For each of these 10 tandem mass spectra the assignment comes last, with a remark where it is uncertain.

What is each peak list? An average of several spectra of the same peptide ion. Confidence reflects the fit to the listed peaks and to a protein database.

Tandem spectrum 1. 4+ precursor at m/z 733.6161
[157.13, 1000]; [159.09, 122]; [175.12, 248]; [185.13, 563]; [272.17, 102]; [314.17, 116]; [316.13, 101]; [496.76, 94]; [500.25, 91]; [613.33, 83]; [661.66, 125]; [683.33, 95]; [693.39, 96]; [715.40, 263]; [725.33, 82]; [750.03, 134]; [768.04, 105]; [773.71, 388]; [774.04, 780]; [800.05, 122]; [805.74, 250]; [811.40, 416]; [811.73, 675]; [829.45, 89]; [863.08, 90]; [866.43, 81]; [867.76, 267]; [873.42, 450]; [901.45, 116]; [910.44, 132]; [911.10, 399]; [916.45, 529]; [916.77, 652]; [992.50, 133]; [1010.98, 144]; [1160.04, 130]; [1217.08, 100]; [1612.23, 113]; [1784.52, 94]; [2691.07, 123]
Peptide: ALEWLADIW[+15.9949]W[+15.9949]DDKKHYNPSLKDR
Estimated confidence: 55%
Alternative assignments: ALEWLADIWW[+15.9949]DDKKH[+15.9949]YNPSLKDR, 10%; ALEWLADIW[+15.9949]WDDKKH[+15.9949]YNPSLKDR, 10%; ALEW[+15.9949]LADIW[+15.9949]WDDKKHYNPSLKDR, 5%
Peak labels for the first candidate: 175.12 -> y1, 715.40 -> y6, 829.45 -> y7, 992.50 -> y8, 496.76 -> y8(2+), 693.39 -> y11(2+), 750.03 -> y17(3+), 1160.04 -> y18(2+), 773.71 -> y18(3+), 811.40 -> y19(3+), 873.42 -> y20(3+), 916.45 -> y21(3+), 185.13 -> b2, 314.17 -> b3, 500.25 -> b4, 613.33 -> b5, 157.13 -> a2, 316.13 -> internal EW, 159.09 -> imm. W, 774.04 -> y18(3+) 13C, 811.73 -> y19(3+) 13C, 916.77 -> y21(3+) 13C

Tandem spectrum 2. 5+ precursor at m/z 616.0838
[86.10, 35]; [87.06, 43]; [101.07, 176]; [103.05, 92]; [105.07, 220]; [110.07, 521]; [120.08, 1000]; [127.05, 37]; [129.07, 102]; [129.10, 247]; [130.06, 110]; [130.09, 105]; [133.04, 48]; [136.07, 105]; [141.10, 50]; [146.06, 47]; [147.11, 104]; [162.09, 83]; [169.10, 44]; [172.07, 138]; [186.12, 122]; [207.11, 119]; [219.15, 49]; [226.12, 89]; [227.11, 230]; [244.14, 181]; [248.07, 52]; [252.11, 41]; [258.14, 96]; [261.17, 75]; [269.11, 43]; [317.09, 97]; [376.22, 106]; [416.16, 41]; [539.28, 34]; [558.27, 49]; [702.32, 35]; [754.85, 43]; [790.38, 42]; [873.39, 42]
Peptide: SRW[+15.9949]QQGNVFSC[+57.0215]SVM[+15.9949]HEALHNHYTQK
Estimated confidence: 35%
Alternative assignments: SRWQQGNVFSC[+57.0215]SVM[+15.9949]H[+15.9949]EALHNHYTQK, 15%; SRWQQGNVFSC[+57.0215]SVM[+15.9949]HEALH[+15.9949]NHYTQK, 15%; SRW[+15.9949]QQGNVFSC[+57.0215]SVMH[+15.9949]EALHNHYTQK, 5%; something else, 30%
Peak labels for the first candidate: 147.11 -> y1, 376.22 -> y3, 539.28 -> y4, 226.12 -> y5(3+), 790.38 -> y6, 244.14 -> b2, 702.32 -> b5, 873.39 -> b7, 129.10 -> y1-18, 130.09 -> y1-17, 258.14 -> y2-17, 227.11 -> b2-17, 172.07 -> internal GN, 248.07 -> internal SC[+57.0215], 252.11 -> internal HN, 86.10 -> imm. L/I, 87.06 -> imm. N, 101.07 -> imm. Q, 110.07 -> imm. H, 120.08 -> imm. F, 133.04 -> imm. C(cam), 136.07 -> imm. Y

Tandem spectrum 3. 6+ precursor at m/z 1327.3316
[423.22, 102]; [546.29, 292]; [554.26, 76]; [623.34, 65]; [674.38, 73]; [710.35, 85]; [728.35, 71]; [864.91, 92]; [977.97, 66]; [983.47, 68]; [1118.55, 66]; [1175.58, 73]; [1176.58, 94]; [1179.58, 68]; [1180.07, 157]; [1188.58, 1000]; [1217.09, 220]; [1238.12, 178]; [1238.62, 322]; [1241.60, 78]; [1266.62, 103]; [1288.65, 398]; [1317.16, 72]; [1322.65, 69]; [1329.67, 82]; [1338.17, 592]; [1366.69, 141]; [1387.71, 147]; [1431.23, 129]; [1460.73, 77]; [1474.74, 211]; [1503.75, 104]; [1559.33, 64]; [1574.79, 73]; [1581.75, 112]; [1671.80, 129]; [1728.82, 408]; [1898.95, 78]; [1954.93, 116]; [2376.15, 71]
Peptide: STSGGTAALGC[+57.0215]LVKDYFPEPVTVSWNSGALTSGVHTFPAVLQSSGLYSLSSVVTVPSSSLGTQTYICNVNHKPSNTK
Estimated confidence: 60%
Alternative assignments: something else, 40%
Peak labels: 546.29 -> y5, 674.38 -> y6, 1241.60 -> y11, 2376.15 -> y22, 1188.58 -> y22(2+), 1238.12 -> y23(2+), 1288.65 -> y24(2+), 1338.17 -> y25(2+), 1387.71 -> y26(2+), 1431.23 -> y27(2+), 1474.74 -> y28(2+), 1574.79 -> y30(2+), 1175.58 -> b13, 1581.75 -> b16, 1728.82 -> b17, 864.91 -> b17(2+), 1954.93 -> b19, 977.97 -> b19(2+), 1179.58 -> y22-18(2+), 1180.07 -> y22-17(2+), 1329.67 -> y25-17(2+), 728.35 -> b9-18, 423.22 -> internal PEPV, 554.26 -> internal KDYF, 623.34 -> internal PEPVTV, 1176.58 -> b13 13C, 1238.62 -> y23(2+) 13C

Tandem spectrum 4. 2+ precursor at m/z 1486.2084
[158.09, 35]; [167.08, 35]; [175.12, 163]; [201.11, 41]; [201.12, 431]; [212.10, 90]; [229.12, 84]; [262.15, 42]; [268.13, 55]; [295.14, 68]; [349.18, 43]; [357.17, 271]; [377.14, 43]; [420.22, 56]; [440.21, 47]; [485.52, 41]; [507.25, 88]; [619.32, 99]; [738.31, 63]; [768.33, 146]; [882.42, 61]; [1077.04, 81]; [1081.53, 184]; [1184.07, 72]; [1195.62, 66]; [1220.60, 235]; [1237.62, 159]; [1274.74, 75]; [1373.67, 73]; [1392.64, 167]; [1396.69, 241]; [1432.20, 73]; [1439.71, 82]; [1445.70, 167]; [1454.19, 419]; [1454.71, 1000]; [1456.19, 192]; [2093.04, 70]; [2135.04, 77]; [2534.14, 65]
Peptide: DIQM[+15.9949]TQSPSTLSASVGDRVTITC[+57.0215]SASSR
Estimated confidence: 90%
Chemical formula: C118H203N37O48S2
Peak labels: 175.12 -> y1, 262.15 -> y2, 349.18 -> y3, 420.22 -> y4, 507.25 -> y5, 768.33 -> y7, 1081.53 -> y10, 1237.62 -> y11, 1184.07 -> y23(2+), 229.12 -> b2, 357.17 -> b3, 158.09 -> y1-17, 1220.60 -> y11-17, 1392.64 -> y13-17, 2135.04 -> y21-17, 440.21 -> b4-64, 201.12 -> a2, 1454.19 -> p-64(2+), 377.14 -> internal QM[+15.9949]T, 1454.71 -> p-64(2+) 13C

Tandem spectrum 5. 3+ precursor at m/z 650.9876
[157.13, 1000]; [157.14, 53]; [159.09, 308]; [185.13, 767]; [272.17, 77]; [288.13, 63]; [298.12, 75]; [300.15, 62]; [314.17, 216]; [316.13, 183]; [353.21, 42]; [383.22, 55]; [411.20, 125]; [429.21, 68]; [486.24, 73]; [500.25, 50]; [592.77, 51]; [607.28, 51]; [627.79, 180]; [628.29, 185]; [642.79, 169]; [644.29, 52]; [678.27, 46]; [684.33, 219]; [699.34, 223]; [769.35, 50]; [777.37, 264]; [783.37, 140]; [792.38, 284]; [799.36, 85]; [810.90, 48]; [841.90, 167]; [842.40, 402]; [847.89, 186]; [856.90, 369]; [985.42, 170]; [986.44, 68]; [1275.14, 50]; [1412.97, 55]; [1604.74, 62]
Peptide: ALEWLADIWWDDKK[+162.0528]
Estimated confidence: 45%
Alternative assignments: ALEWLADIWWDDK[+162.0528]K, 15%; something else, 40%
Peak labels for the first candidate: 185.13 -> b2, 314.17 -> b3, 500.25 -> b4, 810.90 -> y11-17(2+), 157.13 -> a2, 300.15 -> internal LAD, 411.20 -> internal LEW-18, 429.21 -> internal LEW, 486.24 -> internal WLAD, 159.09 -> imm. W

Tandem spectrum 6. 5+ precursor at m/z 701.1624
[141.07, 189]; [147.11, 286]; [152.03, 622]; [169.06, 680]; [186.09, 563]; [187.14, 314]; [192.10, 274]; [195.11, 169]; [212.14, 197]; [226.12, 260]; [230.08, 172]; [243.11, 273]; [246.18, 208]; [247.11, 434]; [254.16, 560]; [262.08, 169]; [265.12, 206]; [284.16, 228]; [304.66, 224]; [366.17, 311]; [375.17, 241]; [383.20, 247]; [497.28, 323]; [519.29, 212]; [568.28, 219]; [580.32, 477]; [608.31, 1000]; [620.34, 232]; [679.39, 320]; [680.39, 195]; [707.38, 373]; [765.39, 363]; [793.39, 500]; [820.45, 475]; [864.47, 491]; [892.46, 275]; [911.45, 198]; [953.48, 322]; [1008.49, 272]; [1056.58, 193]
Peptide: GQPREPQVYTLPPSREEM[+15.9949]TKNQVSLTC[+57.0215]LVK
Estimated confidence: 75%
Alternative assignments: GQPREPQVYTLP[+15.9949]PSREEMTKNQVSLTC[+57.0215]LVK, 5%; GQPREPQVYTLPP[+15.9949]SREEMTKNQVSLTC[+57.0215]LVK, 5%
Peak labels for the first candidate: 147.11 -> y1, 246.18 -> y2, 519.29 -> y4, 620.34 -> y5, 820.45 -> y7, 186.09 -> b2, 568.28 -> b5, 793.39 -> b7, 892.46 -> b8, 169.06 -> b2-17, 765.39 -> a7, 864.47 -> a8, 375.17 -> internal LTC[+57.0215], 383.20 -> internal PRE, 608.31 -> internal PREPQ, 707.38 -> internal PREPQV

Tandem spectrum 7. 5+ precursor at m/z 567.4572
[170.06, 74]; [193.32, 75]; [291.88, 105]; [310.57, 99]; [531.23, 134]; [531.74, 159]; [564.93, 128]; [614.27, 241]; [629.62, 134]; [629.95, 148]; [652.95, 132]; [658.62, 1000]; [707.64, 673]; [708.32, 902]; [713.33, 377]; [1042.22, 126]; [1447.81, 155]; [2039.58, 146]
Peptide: WQQGNVFSC[+57.0215]SVM[+15.9949]HEALH[+15.9949]NHYTQK
Estimated confidence: 15%
Alternative assignments: WQQGNVFSC[+57.0215]SVM[+15.9949]H[+15.9949]EALHNHYTQK, 15%; WQQGNVFSC[+57.0215]SVM[+15.9949]HEALHNH[+15.9949]YTQK, 15%; something else, 55%
Peak labels for the first candidate: 629.62 -> y15(3+), 658.62 -> y16(3+), 707.64 -> y17(3+), 614.27 -> b5, 713.33 -> b6, 629.95 -> y15(3+) 13C

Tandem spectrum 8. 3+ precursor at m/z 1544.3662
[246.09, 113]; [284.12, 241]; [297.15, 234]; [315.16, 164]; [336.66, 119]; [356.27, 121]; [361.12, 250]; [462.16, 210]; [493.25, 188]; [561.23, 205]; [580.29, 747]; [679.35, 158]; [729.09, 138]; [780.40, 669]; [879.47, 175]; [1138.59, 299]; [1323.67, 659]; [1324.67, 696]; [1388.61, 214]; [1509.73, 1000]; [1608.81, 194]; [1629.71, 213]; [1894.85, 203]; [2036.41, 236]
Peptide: VTNMDPADTATYYC[+57.0215]ARDMIFNFYFDVWGQGTTVTVSSASTK
Estimated confidence: 90%
Chemical formula: C205H300N50O67S3
Peak labels: 493.25 -> y5, 580.29 -> y6, 679.35 -> y7, 780.40 -> y8, 879.47 -> y9, 1138.59 -> y12, 1323.67 -> y14, 1509.73 -> y15, 1608.81 -> y16, 315.16 -> b3, 561.23 -> b5, 297.15 -> b3-18, 246.09 -> internal NM, 284.12 -> internal DPA, 361.12 -> internal NMD, 462.16 -> internal TNMD, 1324.67 -> y14 13C

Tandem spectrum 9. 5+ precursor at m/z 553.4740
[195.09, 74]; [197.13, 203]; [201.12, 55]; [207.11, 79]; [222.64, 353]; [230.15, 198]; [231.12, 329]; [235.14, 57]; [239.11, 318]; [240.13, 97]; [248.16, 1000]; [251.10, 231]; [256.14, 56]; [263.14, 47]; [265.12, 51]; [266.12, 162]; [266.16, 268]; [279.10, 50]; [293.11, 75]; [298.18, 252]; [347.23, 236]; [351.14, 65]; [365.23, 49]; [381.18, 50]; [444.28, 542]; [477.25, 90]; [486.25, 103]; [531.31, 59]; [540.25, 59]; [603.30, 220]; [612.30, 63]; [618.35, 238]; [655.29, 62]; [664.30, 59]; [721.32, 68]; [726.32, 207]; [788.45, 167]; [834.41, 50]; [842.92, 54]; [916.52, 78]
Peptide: ADYEK[+15.9949]HKVYAC[+57.0215]EVTHQGLSSPVTK
Estimated confidence: 90%
Chemical formula: C120H187N33O40S
Peak labels: 248.16 -> y2, 347.23 -> y3, 444.28 -> y4, 222.64 -> y4(2+), 531.31 -> y5, 266.16 -> y5(2+), 618.35 -> y6, 788.45 -> y8, 916.52 -> y9, 230.15 -> y2-18, 197.13 -> internal PV, 201.12 -> internal VT, 235.14 -> internal VY-28, 239.11 -> internal TH, 251.10 -> internal DY-28, 263.14 -> internal VY, 265.12 -> internal YE-28, 266.12 -> internal HQ, 279.10 -> internal DY, 293.11 -> internal YE, 298.18 -> internal PVT, 365.23 -> internal HKV

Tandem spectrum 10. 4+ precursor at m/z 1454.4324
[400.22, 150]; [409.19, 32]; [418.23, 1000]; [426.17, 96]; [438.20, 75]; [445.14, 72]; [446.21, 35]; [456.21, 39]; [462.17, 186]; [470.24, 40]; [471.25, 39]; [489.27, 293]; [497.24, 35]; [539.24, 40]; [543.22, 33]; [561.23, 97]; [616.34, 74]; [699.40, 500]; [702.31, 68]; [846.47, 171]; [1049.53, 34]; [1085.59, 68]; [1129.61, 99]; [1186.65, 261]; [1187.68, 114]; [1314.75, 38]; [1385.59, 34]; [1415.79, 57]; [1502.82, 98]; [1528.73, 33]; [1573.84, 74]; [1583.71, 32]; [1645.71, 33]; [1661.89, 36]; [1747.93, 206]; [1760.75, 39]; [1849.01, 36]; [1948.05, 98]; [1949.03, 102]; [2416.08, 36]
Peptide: VTNMDPADTATYYC[+57.0215]ARDM[+15.9949]IFNFYFDVWGQGTTVTVSSASTKGPSVFPLAPSSK
Estimated confidence: 55%
Alternative assignments: VTNMDPADTATYYC[+57.0215]ARDMIFNFYFDVW[+15.9949]GQGTTVTVSSASTKGPSVFPLAPSSK, 25%; VTNMDP[+15.9949]ADTATYYC[+57.0215]ARDMIFNFYFDVWGQGTTVTVSSASTKGPSVFPLAPSSK, 5%
Peak labels for the first candidate: 418.23 -> y4, 489.27 -> y5, 699.40 -> y7, 846.47 -> y8, 1186.65 -> y12, 1314.75 -> y13, 1415.79 -> y14, 1502.82 -> y15, 1747.93 -> y18, 616.34 -> y19(3+), 1948.05 -> y20, 446.21 -> b4, 561.23 -> b5, 400.22 -> y4-18, 471.25 -> y5-18, 543.22 -> b5-18, 409.19 -> internal FNF, 426.17 -> internal YFD, 456.21 -> internal PADTA, 462.17 -> internal TNMD, 1949.03 -> y20 13C

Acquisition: Ions fragmented via HCD.